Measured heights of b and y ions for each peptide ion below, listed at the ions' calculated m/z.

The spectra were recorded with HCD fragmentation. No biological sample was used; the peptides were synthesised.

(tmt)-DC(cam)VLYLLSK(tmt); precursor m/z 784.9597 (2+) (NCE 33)
345.1971 69 b1
376.2757 58 y1
463.3078 100 y2
505.2278 45 b2
576.3918 68 y3
604.2962 64 b3
689.4759 50 y4
717.3802 71 b4
852.5392 38 y5
880.4436 43 b5
965.6233 28 y6
993.5276 32 b6
1064.6917 6 y7
1106.6117 20 b7
1193.6438 6 b8
1224.7223 11 y8

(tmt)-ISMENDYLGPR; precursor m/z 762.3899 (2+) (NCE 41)
175.1190 22 y1
272.1717 14 y2
329.1932 19 y3
343.2543 33 b1
430.2863 31 b2
442.2773 11 y4
561.3268 16 b3
605.3406 100 y5
690.3694 23 b4
720.3675 6 y6
804.4123 12 b5
834.4105 13 y7
919.4393 87 b6
963.4531 5 y8
1082.5026 10 b7
1094.4935 6 y9
1181.5255 21 y10

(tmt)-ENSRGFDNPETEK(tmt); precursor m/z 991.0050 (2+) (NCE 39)
359.2128 9 b1
376.2757 48 y1
473.2557 7 b2
505.3183 16 y2
518.2565 10 b7^2+
560.2878 4 b3
575.2780 1 b8^2+
606.3660 30 y3
688.3256 6 b10^2+
716.3889 13 b4
735.4086 4 y4
738.8495 3 b11^2+
754.8807 6 y11^2+
773.4103 3 b5
803.3708 6 b12^2+
811.9022 12 y12^2+
832.4614 33 y5
920.4788 4 b6
946.5043 52 y6
1035.5057 100 b7
1061.5312 3 y7
1149.5486 12 b8
1265.6211 6 y9
1375.6439 4 b10

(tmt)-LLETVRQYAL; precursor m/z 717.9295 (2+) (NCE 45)
132.1019 15 y1
203.1390 13 y2
343.2543 100 b1
456.3383 58 b2
471.3027 14 b6^2+
585.3809 100 b3
650.3621 12 y5
686.4286 83 b4
749.4304 12 y6
785.4970 25 b5
850.4781 15 y7
941.5981 6 b6
979.5208 17 y8
1092.6047 17 y9

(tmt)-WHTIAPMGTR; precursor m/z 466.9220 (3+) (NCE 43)
175.1190 47 y1
276.1666 5 y2
277.1579 100 b2^2+
281.1443 16 y5^2+
327.6817 60 b3^2+
333.1881 36 y3
373.2049 3 y7^2+
384.2237 2 b4^2+
416.2495 64 b1
419.7423 2 b5^2+
464.2286 51 y4
553.3084 63 b2
561.2814 86 y5
632.3185 45 y6
654.3561 15 b3
745.4025 17 y7
767.4402 2 b4
838.4773 2 b5
846.4502 2 y8

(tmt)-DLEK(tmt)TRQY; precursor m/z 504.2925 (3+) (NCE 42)
182.0812 30 y1
310.1397 6 y2
345.1971 95 b1
458.2812 62 b2
462.7769 17 y5^2+
466.2408 12 y3
472.7945 100 b4^2+
523.3184 54 b5^2+
527.2982 9 y6^2+
567.2885 16 y4
583.8402 65 y7^2+
587.3238 86 b3
601.3689 20 b6^2+

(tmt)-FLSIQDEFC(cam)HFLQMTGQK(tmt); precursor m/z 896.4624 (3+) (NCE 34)
376.2757 100 y1
377.2386 43 b1
490.3227 57 b2
504.3343 14 y2
561.3558 86 y3
577.3547 29 b3
659.8606 14 y9^2+
662.4034 100 y4
690.4388 14 b4
739.8759 43 y10^2+
753.8661 86 b10^2+
793.4440 100 y5
813.4101 29 y11^2+
827.4003 57 b11^2+
883.9423 57 b12^2+
921.5025 100 y6
933.5243 43 b6
947.9716 29 b13^2+
1034.5865 100 y7
1062.5669 43 b7
1181.6550 43 y8
1209.6353 29 b8

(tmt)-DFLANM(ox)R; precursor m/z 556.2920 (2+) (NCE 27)
175.1190 25 y1
322.1544 2 y2
345.1971 100 b1
492.2656 12 b2
605.3496 18 b3
620.3185 5 y5
676.3867 16 b4
767.3868 36 y6
790.4297 16 b5
937.4651 6 b6